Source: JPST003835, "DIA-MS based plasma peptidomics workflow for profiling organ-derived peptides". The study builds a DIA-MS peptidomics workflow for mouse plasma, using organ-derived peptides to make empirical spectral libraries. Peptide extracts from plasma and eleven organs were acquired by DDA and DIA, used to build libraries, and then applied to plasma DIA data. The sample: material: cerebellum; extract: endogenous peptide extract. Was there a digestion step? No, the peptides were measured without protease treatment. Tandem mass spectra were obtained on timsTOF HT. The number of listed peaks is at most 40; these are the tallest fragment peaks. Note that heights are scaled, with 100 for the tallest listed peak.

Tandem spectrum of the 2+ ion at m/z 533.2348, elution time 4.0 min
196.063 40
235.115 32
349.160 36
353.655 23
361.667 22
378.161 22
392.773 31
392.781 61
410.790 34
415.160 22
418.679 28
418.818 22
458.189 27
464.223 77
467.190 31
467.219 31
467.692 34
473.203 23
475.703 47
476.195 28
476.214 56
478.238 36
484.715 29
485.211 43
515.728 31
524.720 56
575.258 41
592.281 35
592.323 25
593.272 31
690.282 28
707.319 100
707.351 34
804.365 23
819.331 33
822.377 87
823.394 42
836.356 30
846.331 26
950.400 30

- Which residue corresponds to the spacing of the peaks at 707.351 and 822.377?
  Between the peaks lies a gap of 115.026, matching aspartate (D), for which the residue mass is 115.027.

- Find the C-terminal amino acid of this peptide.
  P, proline.

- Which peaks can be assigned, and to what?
  464.223 y4
592.323 y5
707.351 y6
822.377 y7
476.214 y8²⁺
836.356 b7
418.679 b7²⁺
950.400 b8
475.703 b8²⁺
804.365 y7-H2O
819.331 b7-NH3
467.190 b8-NH3²⁺
524.720 p-NH3²⁺
467.692 b8-NH3²⁺ 13C

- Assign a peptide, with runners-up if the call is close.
  NEDDKPHNP
Probability: 0.99

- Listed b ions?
  b7 and b8.

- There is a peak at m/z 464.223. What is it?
  mz=464.223; ion=y4; description=the last 4 residues (PHNP), charge 1+

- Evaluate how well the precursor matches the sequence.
  Calculation gives m/z 533.2334, hence an error of +2.6 ppm.